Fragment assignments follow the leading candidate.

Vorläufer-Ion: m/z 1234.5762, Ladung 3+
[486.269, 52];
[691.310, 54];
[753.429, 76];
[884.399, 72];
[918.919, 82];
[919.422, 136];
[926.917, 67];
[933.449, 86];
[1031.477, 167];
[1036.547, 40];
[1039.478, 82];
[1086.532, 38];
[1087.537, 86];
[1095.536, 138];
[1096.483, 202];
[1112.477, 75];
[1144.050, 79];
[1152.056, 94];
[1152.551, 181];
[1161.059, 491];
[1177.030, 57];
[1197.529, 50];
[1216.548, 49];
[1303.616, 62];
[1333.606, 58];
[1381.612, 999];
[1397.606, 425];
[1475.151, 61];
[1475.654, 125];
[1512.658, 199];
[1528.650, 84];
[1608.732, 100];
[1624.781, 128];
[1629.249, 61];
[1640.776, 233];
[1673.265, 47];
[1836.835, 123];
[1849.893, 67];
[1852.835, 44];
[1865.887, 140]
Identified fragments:
- 884.399: y(8)
- 1096.483: y(10)
- 1197.529: y(11)
- 1381.612: y(13)
- 691.310: y(13)^2+
- 1512.658: y(14)
- 1836.835: y(17)
- 918.919: y(17)^2+
- 1031.477: y(19)^2+
- 1475.151: y(29)^2+
- 1608.732: y(32)^2+
- 1673.265: y(33)^2+
- 486.269: b(4)
- 753.429: b(7)
- 1036.547: b(10)
- 1640.776: b(17)
- 1865.887: b(19)
- 933.449: b(19)^2+
- 1095.536: b(22)^2+
- 1161.059: b(23)^2+
- 1303.616: b(26)^2+
- 1086.532: b(22)-18^2+
- 1152.056: b(23)-18^2+
- 1152.551: b(23)-17^2+
- 919.422: y(17)^2+ M+1
- 1475.654: y(29)^2+ M+1
Likeliest peptide: VRTEPGIGPEGNM[Oxidation]GTGAPQPNLMPSTPDSGMYSPSR
Assignment confidence: 0.90
Runners-up: none
Modifications: oxidation on M13
Calculated monoisotopic mass: 3700.6920 Da
Error: +4.0 ppm
Bonds covered: 11 of 35
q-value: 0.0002
Protein: AT-rich interactive domain-containing protein 1A (Arid1a, A2BH40)
Residues: 1289-1324
Taxon: Mus musculus
Observed mass: 3700.707 Da

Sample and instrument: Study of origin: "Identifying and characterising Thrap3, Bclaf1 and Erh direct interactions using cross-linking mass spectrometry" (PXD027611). Source organism: Mus musculus. The sample: strain: mouse embryonic stem cells; material: nuclear extract; treatment: DSSO cross-linking; extract: anti-ARID1A immunoprecipitation, high-pH reversed-phase fractionated. Digestion protease: trypsin. The mass spectrometer used was Orbitrap Fusion Lumos, with CID as the fragmentation method.